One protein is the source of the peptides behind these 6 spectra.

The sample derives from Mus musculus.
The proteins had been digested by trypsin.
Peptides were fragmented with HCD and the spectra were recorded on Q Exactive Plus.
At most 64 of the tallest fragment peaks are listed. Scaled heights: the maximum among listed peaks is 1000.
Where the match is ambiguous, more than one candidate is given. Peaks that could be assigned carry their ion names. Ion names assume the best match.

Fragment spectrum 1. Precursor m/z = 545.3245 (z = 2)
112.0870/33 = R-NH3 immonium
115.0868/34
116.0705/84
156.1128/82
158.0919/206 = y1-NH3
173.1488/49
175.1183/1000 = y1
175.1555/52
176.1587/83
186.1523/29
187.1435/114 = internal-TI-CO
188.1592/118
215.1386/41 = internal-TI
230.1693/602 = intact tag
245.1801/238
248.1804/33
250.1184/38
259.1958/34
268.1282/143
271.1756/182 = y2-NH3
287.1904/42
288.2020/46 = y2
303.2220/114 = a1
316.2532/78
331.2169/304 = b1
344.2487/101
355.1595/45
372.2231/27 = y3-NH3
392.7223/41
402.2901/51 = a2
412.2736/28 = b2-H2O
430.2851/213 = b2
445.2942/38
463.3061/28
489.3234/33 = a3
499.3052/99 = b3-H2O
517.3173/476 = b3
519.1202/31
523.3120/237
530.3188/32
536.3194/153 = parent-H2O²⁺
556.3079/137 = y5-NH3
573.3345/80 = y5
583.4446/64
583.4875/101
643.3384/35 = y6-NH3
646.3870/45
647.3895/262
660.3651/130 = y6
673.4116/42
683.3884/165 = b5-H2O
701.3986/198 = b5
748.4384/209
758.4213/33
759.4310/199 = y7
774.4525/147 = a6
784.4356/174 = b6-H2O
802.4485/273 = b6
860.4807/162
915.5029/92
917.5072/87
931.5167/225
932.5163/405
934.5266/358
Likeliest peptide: [TMT6plex]-TVSPSTIR
Match confidence: 98%

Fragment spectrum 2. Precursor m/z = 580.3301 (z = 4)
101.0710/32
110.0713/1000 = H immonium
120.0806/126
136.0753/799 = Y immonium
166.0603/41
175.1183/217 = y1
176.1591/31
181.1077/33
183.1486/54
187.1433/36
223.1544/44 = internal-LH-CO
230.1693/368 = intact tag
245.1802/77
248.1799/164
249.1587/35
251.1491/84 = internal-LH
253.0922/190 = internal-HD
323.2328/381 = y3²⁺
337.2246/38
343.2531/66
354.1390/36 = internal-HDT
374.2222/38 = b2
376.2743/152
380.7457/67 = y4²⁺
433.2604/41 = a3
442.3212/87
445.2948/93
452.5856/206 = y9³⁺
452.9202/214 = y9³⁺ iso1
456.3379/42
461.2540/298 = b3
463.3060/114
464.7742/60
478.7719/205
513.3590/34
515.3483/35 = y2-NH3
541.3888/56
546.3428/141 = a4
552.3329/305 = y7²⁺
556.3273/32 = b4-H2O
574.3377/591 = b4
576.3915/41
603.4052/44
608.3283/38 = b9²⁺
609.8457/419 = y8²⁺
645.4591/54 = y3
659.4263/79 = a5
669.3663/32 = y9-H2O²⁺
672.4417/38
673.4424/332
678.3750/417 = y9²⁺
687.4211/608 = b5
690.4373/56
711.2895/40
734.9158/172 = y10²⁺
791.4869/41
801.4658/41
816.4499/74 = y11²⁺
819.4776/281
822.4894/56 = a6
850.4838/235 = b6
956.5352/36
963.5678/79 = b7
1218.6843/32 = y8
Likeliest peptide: [TMT6plex]-SGSLLYLHDTLEDIK[TMT6plex]R
Match confidence: 99%

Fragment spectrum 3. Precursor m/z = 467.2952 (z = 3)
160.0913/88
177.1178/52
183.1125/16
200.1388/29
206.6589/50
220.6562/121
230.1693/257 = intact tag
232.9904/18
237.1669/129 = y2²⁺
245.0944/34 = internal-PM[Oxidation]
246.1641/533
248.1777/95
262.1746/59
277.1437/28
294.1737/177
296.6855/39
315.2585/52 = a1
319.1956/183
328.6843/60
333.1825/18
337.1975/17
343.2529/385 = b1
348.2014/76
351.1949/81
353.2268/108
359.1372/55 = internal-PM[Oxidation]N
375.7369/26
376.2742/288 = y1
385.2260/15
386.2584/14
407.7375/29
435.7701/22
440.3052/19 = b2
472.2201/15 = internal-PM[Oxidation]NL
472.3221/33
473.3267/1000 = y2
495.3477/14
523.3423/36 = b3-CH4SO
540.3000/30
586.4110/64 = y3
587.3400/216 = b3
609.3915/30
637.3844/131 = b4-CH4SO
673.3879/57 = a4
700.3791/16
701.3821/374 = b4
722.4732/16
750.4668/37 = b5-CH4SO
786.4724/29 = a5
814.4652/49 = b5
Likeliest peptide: [TMT6plex]-LPM[Oxidation]NLLPK[TMT6plex]
Match confidence: 99%

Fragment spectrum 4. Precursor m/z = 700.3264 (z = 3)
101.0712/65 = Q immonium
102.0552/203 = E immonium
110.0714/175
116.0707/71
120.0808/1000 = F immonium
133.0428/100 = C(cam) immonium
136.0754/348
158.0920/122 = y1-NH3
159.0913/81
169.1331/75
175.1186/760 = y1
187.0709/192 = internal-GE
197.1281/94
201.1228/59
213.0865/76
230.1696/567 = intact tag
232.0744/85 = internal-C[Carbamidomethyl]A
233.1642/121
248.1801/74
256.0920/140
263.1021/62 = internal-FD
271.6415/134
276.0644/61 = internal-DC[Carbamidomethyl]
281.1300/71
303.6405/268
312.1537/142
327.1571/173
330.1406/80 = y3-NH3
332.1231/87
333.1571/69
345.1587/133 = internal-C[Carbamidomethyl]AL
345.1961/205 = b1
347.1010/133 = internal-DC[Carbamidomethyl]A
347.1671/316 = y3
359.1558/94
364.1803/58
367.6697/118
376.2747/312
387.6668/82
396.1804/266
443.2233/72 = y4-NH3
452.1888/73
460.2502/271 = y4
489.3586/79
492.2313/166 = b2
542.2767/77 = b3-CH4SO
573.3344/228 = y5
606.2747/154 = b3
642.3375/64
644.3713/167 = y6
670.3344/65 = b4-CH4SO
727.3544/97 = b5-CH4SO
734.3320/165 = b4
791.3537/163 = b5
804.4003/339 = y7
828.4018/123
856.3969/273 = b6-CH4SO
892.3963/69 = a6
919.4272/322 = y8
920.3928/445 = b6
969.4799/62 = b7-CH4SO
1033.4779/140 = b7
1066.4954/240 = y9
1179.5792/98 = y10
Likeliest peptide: [TMT6plex]-DM[Oxidation]NQGELFDC[Carbamidomethyl]ALLGDR
Match confidence: 99%

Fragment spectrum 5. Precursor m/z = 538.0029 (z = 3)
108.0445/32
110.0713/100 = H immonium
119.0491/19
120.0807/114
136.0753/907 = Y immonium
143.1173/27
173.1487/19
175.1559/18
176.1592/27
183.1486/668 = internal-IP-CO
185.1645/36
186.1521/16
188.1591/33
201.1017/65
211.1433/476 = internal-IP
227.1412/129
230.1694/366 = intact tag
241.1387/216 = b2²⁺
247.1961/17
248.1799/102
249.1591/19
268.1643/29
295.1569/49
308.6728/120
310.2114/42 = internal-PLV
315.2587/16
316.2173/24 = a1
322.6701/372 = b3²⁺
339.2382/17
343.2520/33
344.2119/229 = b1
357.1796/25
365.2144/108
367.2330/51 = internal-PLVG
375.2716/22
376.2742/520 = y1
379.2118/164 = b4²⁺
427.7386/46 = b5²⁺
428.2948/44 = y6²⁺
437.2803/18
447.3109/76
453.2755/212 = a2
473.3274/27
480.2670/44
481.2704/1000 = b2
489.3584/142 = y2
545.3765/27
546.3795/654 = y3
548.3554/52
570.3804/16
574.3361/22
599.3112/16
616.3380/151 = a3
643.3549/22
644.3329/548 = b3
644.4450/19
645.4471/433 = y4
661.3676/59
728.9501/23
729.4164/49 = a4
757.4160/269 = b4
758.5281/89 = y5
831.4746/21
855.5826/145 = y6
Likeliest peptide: [TMT6plex]-NHYIPLVGIK[TMT6plex]
Match confidence: 99%

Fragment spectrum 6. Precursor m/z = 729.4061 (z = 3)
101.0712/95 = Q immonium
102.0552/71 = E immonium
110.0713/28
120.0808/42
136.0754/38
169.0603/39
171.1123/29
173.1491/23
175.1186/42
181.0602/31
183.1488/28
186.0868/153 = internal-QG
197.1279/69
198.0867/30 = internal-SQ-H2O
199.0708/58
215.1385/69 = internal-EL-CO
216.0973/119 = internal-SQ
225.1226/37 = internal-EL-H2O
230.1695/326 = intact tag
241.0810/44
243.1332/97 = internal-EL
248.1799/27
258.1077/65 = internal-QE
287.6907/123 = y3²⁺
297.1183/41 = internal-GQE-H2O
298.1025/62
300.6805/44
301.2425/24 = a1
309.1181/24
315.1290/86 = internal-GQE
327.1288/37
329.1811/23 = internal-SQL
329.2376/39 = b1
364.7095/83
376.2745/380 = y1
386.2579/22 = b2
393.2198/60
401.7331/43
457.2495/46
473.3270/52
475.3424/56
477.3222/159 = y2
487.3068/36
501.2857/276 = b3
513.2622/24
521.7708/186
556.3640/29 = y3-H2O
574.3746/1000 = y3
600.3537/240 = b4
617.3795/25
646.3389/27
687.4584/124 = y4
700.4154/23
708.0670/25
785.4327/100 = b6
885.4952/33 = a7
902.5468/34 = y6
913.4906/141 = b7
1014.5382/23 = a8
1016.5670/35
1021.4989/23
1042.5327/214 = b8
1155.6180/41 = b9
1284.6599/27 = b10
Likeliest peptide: [TMT6plex]-VGDVQGQELESQLPTK[TMT6plex]
Match confidence: 99%

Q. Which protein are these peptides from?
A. Deubiquitinating protein VCPIP1 (Vcpip1, Q8CDG3).

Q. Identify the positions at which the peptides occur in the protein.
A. DMNQGELFDCALLGDR (150-165), SGSLLYLHDTLEDIKR (184-199), NHYIPLVGIK (352-361), LPMNLLPK (368-375), VGDVQGQELESQLPTK (675-690), TVSPSTIR (744-751).

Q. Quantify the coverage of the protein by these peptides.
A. A total of 74 of 1220 residues (6%).